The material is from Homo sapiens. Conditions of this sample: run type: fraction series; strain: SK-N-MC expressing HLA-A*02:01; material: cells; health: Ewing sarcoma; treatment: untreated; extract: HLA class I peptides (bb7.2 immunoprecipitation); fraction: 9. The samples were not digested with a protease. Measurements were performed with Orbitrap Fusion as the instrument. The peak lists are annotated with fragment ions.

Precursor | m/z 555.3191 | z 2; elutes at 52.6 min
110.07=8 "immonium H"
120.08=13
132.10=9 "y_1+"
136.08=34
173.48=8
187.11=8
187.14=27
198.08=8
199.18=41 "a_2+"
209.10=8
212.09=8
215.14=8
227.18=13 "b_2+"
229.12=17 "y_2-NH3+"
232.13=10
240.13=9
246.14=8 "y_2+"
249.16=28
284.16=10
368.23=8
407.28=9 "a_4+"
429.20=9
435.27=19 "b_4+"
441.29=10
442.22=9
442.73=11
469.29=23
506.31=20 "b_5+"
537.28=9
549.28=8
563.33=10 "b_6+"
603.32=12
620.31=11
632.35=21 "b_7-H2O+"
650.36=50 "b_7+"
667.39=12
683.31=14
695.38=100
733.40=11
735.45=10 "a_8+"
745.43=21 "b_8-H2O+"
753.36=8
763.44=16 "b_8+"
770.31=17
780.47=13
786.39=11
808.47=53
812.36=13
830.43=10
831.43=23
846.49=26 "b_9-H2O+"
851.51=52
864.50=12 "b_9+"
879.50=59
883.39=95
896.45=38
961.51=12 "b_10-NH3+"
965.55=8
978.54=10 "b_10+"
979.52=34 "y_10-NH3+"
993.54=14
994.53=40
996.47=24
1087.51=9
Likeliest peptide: LIAHAGSLTNL 99%
PTMs: none; Molecular formula: C49H84N14O15; Calculated mass: 1108.6241 Da; Intensity explained: 29%; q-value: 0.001; Measured neutral mass: 1108.624 Da
Another precursor seems to contribute: RLQAPELANV (2+), giving y_2+ 232.13, b_4+ 469.29, b_6+ 695.38, b_7+ 808.47, b_8+ 879.50, b_9+ 993.54